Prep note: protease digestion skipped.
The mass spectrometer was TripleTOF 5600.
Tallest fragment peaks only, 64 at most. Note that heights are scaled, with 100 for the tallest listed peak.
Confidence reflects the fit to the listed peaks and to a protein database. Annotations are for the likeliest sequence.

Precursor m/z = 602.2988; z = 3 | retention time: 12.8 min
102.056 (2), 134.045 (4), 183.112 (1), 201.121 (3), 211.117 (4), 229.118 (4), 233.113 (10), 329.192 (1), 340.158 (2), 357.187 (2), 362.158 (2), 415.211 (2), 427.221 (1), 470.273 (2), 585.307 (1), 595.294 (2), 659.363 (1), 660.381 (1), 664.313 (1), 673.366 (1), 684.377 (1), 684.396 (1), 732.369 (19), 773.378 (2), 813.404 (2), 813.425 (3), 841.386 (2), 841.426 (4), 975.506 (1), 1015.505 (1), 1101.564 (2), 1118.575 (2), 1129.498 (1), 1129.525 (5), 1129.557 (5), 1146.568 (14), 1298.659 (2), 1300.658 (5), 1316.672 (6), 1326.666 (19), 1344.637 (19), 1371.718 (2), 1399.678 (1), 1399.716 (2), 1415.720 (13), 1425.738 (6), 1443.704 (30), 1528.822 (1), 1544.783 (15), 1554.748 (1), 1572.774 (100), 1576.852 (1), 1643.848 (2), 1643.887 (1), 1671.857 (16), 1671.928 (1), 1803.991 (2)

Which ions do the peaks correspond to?
134.045  y1
233.113  y2
362.158  y3
773.378  y7
357.187  b3
470.273  b4
732.369  b6
975.506  b8
1146.568  b10
1572.774  b14
1671.857  b15
211.117  b2-NH3
340.158  b3-NH3
1015.505  b9-NH3
1129.525  b10-NH3
1326.666  b12-H2O
664.313  b12-NH3^2+
1425.738  b13-H2O
1554.748  b14-H2O
329.192  a3
1118.575  a10
1544.783  a14
1643.848  a15
229.118  int VE
427.221  int PTVE
102.056  imm E

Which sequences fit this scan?
  AREIFDSRGNPTVEVD	99%

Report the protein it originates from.
Alpha-enolase (ENO1, P06733), residues 8 to 23.